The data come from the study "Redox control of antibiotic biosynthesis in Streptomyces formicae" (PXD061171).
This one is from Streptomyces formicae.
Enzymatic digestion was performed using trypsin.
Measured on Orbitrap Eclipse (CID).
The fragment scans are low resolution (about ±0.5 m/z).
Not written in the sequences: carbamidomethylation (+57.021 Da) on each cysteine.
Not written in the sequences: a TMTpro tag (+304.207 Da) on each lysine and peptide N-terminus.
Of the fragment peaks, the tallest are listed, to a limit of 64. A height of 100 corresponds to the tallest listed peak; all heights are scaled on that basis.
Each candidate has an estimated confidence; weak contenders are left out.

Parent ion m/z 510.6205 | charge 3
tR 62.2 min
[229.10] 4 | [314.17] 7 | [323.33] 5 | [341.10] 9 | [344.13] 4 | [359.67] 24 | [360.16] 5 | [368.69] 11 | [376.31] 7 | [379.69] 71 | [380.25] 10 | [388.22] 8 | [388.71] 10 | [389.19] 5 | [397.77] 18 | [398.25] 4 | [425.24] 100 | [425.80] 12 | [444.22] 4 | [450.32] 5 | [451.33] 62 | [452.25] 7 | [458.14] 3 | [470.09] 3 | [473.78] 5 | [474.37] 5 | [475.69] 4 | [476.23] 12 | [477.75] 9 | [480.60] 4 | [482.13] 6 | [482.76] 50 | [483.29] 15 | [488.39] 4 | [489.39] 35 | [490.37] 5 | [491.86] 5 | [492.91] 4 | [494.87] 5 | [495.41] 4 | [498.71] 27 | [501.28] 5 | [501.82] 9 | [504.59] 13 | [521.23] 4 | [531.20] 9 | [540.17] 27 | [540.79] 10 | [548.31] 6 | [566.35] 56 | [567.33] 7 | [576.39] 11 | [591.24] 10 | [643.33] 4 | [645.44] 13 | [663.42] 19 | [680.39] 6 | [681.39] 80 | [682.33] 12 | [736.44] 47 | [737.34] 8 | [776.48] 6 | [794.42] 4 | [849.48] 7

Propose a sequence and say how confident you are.
AISCLDDK [0.99]

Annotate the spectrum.
ion	m/z
b4-H2O(2+)	359.67
b4(2+)	368.69
b1	376.31
y4-H2O(2+)	388.71
y4(2+)	397.77
b5(2+)	425.24
y1	451.33
y1 M+1	452.25
y5(2+)	477.75
b6(2+)	482.76
b2	489.39
b2 M+1	490.37
p-H2O(3+)	504.59
y6(2+)	521.23
b7(2+)	540.17
y2	566.35
y2 M+1	567.33
b3	576.39
y3-H2O	663.42
y3	681.39
y3 M+1	682.33
b4	736.44
b4 M+1	737.34
y4-H2O	776.48
y4	794.42
b5	849.48

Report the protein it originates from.
Peptidase S33 tripeptidyl aminopeptidase-like C-terminal domain-containing protein (KY5_5291c, A0A291QF19), residues 392 to 399.

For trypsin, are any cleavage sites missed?
Missed sites: 0.

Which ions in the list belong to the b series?
b1, b2, b3, b4, b5, b6 and b7.